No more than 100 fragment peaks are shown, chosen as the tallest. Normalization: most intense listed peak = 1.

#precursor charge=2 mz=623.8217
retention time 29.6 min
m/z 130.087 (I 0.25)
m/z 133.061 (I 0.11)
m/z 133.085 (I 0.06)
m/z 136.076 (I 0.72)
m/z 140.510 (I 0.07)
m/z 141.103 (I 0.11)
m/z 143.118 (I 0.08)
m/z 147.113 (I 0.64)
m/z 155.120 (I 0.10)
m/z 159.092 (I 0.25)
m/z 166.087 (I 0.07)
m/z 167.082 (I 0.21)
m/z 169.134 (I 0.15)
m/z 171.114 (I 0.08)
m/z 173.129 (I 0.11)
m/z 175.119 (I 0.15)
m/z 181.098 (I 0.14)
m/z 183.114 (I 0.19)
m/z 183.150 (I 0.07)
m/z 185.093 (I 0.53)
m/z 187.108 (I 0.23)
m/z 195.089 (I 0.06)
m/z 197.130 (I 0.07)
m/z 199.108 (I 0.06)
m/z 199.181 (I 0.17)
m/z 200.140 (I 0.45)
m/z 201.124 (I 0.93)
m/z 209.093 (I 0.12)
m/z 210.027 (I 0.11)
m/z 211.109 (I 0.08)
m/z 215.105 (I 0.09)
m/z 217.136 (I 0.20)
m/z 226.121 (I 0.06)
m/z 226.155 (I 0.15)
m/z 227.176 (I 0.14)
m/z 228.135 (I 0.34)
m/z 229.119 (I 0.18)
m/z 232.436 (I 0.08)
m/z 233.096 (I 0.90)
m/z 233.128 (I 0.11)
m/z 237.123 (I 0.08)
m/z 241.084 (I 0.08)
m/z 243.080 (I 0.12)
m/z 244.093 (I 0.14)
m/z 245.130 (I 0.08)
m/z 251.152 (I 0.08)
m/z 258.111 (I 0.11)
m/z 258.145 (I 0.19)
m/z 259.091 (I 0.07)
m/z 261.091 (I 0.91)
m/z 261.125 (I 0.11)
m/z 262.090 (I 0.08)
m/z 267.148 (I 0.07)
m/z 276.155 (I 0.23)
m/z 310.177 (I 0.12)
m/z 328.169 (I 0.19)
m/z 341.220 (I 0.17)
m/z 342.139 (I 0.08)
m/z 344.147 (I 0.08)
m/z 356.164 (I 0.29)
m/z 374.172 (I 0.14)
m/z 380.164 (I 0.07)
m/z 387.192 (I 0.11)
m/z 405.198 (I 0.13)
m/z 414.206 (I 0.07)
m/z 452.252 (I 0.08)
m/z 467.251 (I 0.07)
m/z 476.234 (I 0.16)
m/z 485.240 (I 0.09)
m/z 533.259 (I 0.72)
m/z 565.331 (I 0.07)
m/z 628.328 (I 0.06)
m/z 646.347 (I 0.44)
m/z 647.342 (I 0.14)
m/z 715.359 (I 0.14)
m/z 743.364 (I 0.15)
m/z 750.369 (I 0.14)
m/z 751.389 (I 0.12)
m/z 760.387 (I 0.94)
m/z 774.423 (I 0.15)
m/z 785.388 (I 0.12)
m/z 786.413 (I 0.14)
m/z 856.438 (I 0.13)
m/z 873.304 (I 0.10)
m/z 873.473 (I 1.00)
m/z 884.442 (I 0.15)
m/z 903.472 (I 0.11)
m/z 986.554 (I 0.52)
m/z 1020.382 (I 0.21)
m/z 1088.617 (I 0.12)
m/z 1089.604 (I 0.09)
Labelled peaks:
- y1-NH3, 130.087
- int(IG-CO), 143.118
- y1, 147.113
- int(IG), 171.114
- int(IL-CO), 199.181
- int(LN-CO), 200.140
- int(MI-CO), 217.136
- int(IL), 227.176
- int(LN), 228.135
- a2, 233.096
- int(EE-H2O), 241.084
- b2-H2O, 243.080
- int(MI), 245.130
- int(GAE), 258.111
- y2-H2O, 258.145
- int(EE), 259.091
- b2, 261.091
- y2, 276.155
- int(ILN), 341.220
- b3-H2O, 356.164
- b3, 374.172
- y3-H2O, 387.192
- y3, 405.198
- y4, 476.234
- y5, 533.259
- y6-H2O, 628.328
- y6, 646.347
- y7-NH3, 743.364
- y7, 760.387
- y8-NH3, 856.438
- y8, 873.473
- y9, 986.554
Best hit: EMILNIGAEEK 0.99
Modifications: none; Matched intensity: 54%; Backbone bonds with an ion: 9 of 10; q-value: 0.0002; Measured neutral mass: 1245.629 Da; Residues the ladder does not order: E1-M2

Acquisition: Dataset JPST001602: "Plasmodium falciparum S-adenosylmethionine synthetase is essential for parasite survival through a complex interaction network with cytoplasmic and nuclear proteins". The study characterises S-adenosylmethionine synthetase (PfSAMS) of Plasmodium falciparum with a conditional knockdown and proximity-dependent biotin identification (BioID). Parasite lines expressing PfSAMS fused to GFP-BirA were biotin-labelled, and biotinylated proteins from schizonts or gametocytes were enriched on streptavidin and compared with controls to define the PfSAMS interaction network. Recorded for this sample: organism: Plasmodium falciparum; strain: NF54; extract: streptavidin pull-down of biotinylated proteins; method: nanoLC-MS/MS Orbitrap Exploris 480 DDA positive mode. Enzymatic digestion was performed using trypsin. Frag. method: HCD.